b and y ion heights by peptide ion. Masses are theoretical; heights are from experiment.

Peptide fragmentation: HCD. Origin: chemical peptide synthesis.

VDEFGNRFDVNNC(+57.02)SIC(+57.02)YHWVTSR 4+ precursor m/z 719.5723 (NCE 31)
<pre>
175.119 (rel. 55) <y1>
215.103 (rel. 93) <b2>
344.145 (rel. 30) <b3>
363.199 (rel. 35) <y3>
393.206 (rel. 30) <y6 2+>
462.267 (rel. 58) <y4>
554.753 (rel. 29) <y8 2+>
590.275 (rel. 28) <b10 2+>
611.295 (rel. 26) <y9 2+>
648.346 (rel. 100) <y5>
654.811 (rel. 32) <y10 2+>
734.827 (rel. 20) <y11 2+>
785.405 (rel. 63) <y6>
795.692 (rel. 22) <y19 3+>
844.715 (rel. 29) <y20 3+>
887.729 (rel. 16) <y21 3+>
926.071 (rel. 22) <y22 3+>
948.469 (rel. 44) <y7>
1080.474 (rel. 17) <b9>
1108.499 (rel. 74) <y8>
1221.583 (rel. 26) <y9>
1308.615 (rel. 21) <y10>
</pre>

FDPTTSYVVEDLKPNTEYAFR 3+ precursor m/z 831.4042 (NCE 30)
<pre>
175.119 (rel. 8) <y1>
263.103 (rel. 8) <b2>
461.203 (rel. 7) <b4>
499.241 (rel. 13) <y8 2+>
556.288 (rel. 10) <y4>
563.288 (rel. 8) <y9 2+>
791.399 (rel. 30) <y13 2+>
840.933 (rel. 37) <y14 2+>
922.465 (rel. 26) <y15 2+>
965.981 (rel. 37) <y16 2+>
997.474 (rel. 100) <y8>
1016.505 (rel. 25) <y17 2+>
1125.569 (rel. 20) <y9>
1238.653 (rel. 16) <y10>
1353.680 (rel. 8) <y11>
1482.722 (rel. 11) <y12>
1581.791 (rel. 9) <y13>
</pre>

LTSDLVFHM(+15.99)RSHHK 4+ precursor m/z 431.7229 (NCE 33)
<pre>
147.113 (rel. 61) <y1>
215.139 (rel. 32) <b2>
284.172 (rel. 48) <y2>
398.870 (rel. 4) <y9 3+>
406.203 (rel. 6) <y6 2+>
406.210 (rel. 6) <b10 3+>
417.198 (rel. 17) <b4>
421.231 (rel. 5) <y3>
435.220 (rel. 8) <b11 3+>
474.733 (rel. 34) <y7 2+>
503.918 (rel. 6) <y12 3+>
508.263 (rel. 10) <y4>
537.600 (rel. 15) <y13 3+>
548.267 (rel. 100) <y8 2+>
597.801 (rel. 68) <y9 2+>
654.343 (rel. 48) <y10 2+>
664.364 (rel. 7) <y5>
711.857 (rel. 45) <y11 2+>
755.373 (rel. 29) <y12 2+>
811.399 (rel. 8) <y6>
948.458 (rel. 10) <y7>
1095.526 (rel. 7) <y8>
</pre>

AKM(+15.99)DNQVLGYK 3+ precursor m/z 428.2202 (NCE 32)
<pre>
147.113 (rel. 41) <y1>
200.139 (rel. 8) <b2>
240.644 (rel. 5) <y4 2+>
288.626 (rel. 16) <b5 2+>
310.176 (rel. 29) <y2>
347.175 (rel. 3) <b3>
352.655 (rel. 7) <b6 2+>
367.198 (rel. 69) <y3>
402.189 (rel. 1) <b7 2+>
462.202 (rel. 14) <b4>
480.282 (rel. 100) <y4>
576.245 (rel. 12) <b5>
579.350 (rel. 24) <y5>
704.303 (rel. 14) <b6>
707.409 (rel. 2) <y6>
803.372 (rel. 3) <b7>
</pre>

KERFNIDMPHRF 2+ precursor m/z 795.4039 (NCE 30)
<pre>
166.086 (rel. 2) <y1>
322.187 (rel. 5) <y2>
414.246 (rel. 8) <b3>
459.246 (rel. 2) <y3>
556.299 (rel. 14) <y4>
666.835 (rel. 18) <y10 2+>
675.357 (rel. 2) <b5>
687.340 (rel. 100) <y5>
712.864 (rel. 26) <b11 2+>
731.356 (rel. 4) <y11 2+>
788.441 (rel. 3) <b6>
802.366 (rel. 4) <y6>
903.468 (rel. 92) <b7>
1029.493 (rel. 5) <y8>
1034.509 (rel. 9) <b8>
1176.562 (rel. 8) <y9>
</pre>

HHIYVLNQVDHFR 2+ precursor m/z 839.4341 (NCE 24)
<pre>
175.119 (rel. 21) <y1>
275.125 (rel. 67) <b2>
388.209 (rel. 40) <b3>
459.246 (rel. 28) <y3>
650.341 (rel. 18) <b5>
770.905 (rel. 100) <y12 2+>
915.443 (rel. 27) <y7>
1028.527 (rel. 20) <y8>
1127.596 (rel. 16) <y9>
1290.659 (rel. 52) <y10>
1403.743 (rel. 74) <y11>
1503.749 (rel. 13) <b12>
</pre>